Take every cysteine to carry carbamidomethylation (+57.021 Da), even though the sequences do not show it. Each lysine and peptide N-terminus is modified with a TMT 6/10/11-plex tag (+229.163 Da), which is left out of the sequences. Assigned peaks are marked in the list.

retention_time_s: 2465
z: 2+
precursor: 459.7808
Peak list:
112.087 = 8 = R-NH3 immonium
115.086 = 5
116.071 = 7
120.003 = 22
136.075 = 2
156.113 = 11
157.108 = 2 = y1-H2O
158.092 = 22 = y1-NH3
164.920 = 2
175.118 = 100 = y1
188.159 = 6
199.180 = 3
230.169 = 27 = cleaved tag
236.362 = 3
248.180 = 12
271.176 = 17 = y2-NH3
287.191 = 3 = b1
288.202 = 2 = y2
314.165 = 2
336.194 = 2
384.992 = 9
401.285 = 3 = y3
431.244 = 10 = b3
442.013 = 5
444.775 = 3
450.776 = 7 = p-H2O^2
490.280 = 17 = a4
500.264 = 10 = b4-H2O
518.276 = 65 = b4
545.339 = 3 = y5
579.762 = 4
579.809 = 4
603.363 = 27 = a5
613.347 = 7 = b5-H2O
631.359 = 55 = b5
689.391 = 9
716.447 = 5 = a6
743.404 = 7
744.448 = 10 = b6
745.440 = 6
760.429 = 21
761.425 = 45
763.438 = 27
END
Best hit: GSGSLLR
Estimated confidence: 0.98
Modifications: only the fixed ones
Elemental formula: C36[13C]4H72N11[15N]O12
Intensity explained: 65%
Protein match: E3 ubiquitin-protein ligase CBL (Cbl, P22682)
Location: 436-442
Taxon: Mus musculus
Neutral mass: 917.547 Da

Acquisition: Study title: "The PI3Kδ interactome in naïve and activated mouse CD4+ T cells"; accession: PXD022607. The sample was obtained from Mus musculus. Affinity purification of biotin-tagged PI3K p110δ from primary mouse CD4+ T cells, compared with control purifications from BirA-only mice, identifies the p110δ interactome. Purifications from unstimulated and TCR-stimulated cells were compared, and the interactome of naïve CD4+ T cells was compared with that of IL-2-expanded T cell blasts. Three independent experiments were TMT10plex-labelled and pooled. Experimental condition: material: CD4+ T cell blasts; extract: streptavidin affinity purification; mixed: p110δ-AviTag vs control pull-down, unstimulated vs TCR-stimulated. The digest was prepared with trypsin. Instrument = Q Exactive Plus; fragmentation = HCD.